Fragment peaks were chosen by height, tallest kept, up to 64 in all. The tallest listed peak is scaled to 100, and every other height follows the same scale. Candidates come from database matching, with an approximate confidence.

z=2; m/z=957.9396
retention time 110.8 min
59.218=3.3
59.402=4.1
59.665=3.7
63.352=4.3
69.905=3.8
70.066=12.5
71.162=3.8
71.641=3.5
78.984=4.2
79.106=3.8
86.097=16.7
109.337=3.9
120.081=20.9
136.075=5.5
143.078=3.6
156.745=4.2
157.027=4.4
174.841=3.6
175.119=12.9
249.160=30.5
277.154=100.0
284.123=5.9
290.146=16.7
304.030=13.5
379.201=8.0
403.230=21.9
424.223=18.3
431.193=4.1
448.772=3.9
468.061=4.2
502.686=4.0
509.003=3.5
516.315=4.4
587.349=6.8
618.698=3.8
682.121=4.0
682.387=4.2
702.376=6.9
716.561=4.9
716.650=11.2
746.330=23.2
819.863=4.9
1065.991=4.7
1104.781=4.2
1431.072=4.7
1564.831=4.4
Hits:
1) LYFPADC[Carbamidomethyl]SQMDAIIDR (0.99)
Modified residues: carbamidomethylation on C7 | Error: -0.3 ppm | Matched intensity: 69% | From protein: Transketolase (CNAG_00866, J9VRL7) | Residues: 466-481
Fragment assignments:
m/z 175.119: y1
m/z 290.146: y2
m/z 403.230: y3
m/z 516.315: y4
m/z 587.349: y5
m/z 702.376: y6
m/z 746.330: y13(2+)
m/z 819.863: y14(2+)
m/z 277.154: b2
m/z 424.223: b3
m/z 249.160: a2
m/z 284.123: internal-PAD
m/z 431.193: internal-FPAD
m/z 70.066: Imm-P
m/z 86.097: Imm-L/I
m/z 120.081: Imm-F
m/z 136.075: Imm-Y

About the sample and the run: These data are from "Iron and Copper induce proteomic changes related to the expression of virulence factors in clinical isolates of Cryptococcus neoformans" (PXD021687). The sample originates from Cryptococcus neoformans VNI. Sample details: strain: clinical isolate 2807 (VNI); material: cytoplasmic protein extract of yeast cells; medium: minimal medium. Enzyme used for proteolysis: trypsin. Source instrument: Q Exactive HF.